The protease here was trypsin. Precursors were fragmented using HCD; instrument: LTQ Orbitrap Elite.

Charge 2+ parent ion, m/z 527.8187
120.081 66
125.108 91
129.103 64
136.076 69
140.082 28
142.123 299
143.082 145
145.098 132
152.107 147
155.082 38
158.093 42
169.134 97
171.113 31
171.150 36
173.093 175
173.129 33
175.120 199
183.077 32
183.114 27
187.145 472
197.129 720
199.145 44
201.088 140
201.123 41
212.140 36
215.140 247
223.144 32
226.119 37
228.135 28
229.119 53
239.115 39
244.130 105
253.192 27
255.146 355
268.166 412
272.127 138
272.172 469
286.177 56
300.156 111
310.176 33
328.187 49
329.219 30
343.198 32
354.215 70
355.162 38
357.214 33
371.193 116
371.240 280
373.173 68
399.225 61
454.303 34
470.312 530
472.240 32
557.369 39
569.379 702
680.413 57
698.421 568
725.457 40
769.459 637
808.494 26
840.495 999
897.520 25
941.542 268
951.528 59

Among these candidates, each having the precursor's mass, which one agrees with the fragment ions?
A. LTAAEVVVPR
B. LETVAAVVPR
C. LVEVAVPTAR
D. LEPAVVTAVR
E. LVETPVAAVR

Choose A, LTAAEVVVPR.

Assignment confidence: 99%
Fragment ions: 840.495 [y8], 197.129 [b2-H2O], 569.379 [y5], 769.459 [y7], 698.421 [y6], 470.312 [y4], 187.145 [a2], 272.172 [y2], 268.166 [b3-H2O], 255.146 [y2-NH3], 371.240 [y3], 941.542 [y9], 215.140 [b2], 175.120 [y1], 173.093 [internal-TA], 143.082 [internal-AA], 201.088 [internal-AE], 272.127 [internal-AAE], 145.098 [internal-TA-CO], 371.193 [internal-AAEV], 300.156 [internal-AEV], 244.130 [internal-TAA], 354.215 [y3-NH3], 373.173 [internal-TAAE], 399.225 [internal-AEVV], 680.413 [y6-H2O], 286.177 [b3], 229.119 [internal-EV], 328.187 [internal-EVV], 199.145 [internal-VV], 158.093 [y1-NH3], 201.123 [internal-EV-CO], 155.082 [internal-TA-H2O], 226.119 [internal-TAA-H2O], 171.150 [internal-VV-CO], 357.214 [b4], 310.176 [internal-EVV-H2O], 183.077 [internal-AE-H2O], 329.219 [a4]